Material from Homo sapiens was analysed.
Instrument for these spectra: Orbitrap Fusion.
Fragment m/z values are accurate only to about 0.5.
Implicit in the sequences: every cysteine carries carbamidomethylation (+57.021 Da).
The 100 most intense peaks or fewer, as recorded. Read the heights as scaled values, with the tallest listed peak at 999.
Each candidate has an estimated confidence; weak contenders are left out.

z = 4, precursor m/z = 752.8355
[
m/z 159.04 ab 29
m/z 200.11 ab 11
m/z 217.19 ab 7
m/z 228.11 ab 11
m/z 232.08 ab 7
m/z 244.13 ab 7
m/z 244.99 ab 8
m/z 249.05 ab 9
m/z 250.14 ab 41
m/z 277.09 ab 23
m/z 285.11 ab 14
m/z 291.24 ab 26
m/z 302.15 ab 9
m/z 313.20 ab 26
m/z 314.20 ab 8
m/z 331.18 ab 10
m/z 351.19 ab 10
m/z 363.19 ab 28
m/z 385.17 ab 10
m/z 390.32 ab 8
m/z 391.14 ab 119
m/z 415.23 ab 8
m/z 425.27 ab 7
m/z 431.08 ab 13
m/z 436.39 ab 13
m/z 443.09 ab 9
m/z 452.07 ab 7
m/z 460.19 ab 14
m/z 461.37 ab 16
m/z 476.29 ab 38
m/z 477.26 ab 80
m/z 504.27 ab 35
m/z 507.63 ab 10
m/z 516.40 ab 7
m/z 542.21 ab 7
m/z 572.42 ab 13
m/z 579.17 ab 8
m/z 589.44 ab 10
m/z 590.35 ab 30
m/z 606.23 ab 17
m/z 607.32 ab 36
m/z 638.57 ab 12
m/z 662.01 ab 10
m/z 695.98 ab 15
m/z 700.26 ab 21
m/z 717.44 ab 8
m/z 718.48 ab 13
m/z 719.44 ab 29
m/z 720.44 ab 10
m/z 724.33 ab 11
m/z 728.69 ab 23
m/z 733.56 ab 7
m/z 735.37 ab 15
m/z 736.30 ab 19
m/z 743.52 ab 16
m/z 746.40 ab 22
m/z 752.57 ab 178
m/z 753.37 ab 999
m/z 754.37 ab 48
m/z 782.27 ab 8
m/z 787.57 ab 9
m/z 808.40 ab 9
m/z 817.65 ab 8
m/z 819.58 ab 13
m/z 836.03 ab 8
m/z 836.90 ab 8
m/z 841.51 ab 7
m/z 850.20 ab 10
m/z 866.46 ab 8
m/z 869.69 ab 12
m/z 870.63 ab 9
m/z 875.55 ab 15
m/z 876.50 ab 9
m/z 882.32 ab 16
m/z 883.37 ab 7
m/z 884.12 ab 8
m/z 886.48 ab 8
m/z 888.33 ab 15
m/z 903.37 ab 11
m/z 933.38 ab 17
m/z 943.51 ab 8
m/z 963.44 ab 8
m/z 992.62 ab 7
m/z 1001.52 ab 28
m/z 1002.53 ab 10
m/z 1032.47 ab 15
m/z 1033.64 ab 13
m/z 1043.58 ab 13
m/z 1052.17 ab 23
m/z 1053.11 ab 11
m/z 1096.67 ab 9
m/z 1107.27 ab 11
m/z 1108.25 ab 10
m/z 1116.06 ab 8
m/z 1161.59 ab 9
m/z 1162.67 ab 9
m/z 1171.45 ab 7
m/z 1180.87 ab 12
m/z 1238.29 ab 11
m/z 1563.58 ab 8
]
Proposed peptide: IK(+8)WDEQTSNTK(+8)GDDDEES(ph)DEEAVK(+8)K(+8)
Certainty: high
Elemental formula: C95[13C]24H187N24[15N]8O55P
Error: +0.1 ppm
Cleavages seen: 11 of 24
Order taken from the database: I1-K2, D4-Q6, T7-T10, K11-D15, S18-D19
Annotation: b2 250.14, y5 590.35, Imm-W 159.04, y6 719.44, y8 1001.52, y2 291.24, y19-H3PO4^2 1052.17, p-H3PO4^4 728.69, y12-H2O^2 736.30, b10^2 606.23, y4 461.37, b15^2 875.55, y9-H3PO4 1032.47, b3 436.39, y5-H2O 572.42, y22-H3PO4^2 1238.29, y6 isotope 720.44, y8 isotope 1002.53, y10-H3PO4 1161.59, b6 808.40, b19-H3PO4^2 1096.67, b15-H2O^2 866.46, y14-H3PO4^2 782.27, y14-H3PO4 1563.58, y20-H3PO4^2 1116.06, y3 390.32